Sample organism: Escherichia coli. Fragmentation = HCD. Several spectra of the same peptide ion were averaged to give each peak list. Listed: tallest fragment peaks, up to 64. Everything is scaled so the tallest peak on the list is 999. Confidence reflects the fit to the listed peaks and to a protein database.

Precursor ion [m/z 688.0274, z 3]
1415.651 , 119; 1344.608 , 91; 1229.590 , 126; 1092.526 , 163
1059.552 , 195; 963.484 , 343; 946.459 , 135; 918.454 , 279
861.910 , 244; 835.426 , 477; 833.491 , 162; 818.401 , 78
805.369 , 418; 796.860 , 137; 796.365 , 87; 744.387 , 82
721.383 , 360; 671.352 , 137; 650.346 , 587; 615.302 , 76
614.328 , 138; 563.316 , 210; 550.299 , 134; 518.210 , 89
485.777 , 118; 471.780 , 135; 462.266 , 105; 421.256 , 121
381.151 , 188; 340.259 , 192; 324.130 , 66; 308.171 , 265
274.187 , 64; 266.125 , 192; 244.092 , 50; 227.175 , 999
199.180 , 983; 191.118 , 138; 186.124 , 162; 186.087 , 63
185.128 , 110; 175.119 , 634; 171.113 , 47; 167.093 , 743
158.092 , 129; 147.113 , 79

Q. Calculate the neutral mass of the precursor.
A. The calculation (m/z − 1.00728) × 3 returns 2061.060 Da.

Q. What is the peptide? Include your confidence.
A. ILILH(cam)ADHEQNASTSTVR [0.98]

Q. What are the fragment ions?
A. {"158.092": "y1-NH3", "175.119": "y1", "186.087": "internal-NA", "199.180": "a2", "227.175": "b2", "266.125": "internal-H(cam)A", "274.187": "y2", "308.171": "internal-LH(cam)", "324.130": "internal-ADH", "340.259": "b3", "381.151": "internal-H(cam)AD", "421.256": "internal-ILH(cam)", "462.266": "y4", "485.777": "b8++", "518.210": "internal-H(cam)ADH", "550.299": "b9++", "563.316": "y5", "614.328": "b10++", "615.302": "y11++", "650.346": "y6", "671.352": "b11++", "721.383": "y7", "796.365": "y14-H2O++", "796.860": "y14-NH3++", "805.369": "y14++", "818.401": "y8-NH3", "833.491": "b7", "835.426": "y8", "861.910": "y15++", "918.454": "y16++", "946.459": "y9-NH3", "963.484": "y9", "1092.526": "y10", "1229.590": "y11", "1344.608": "y12", "1415.651": "y13"}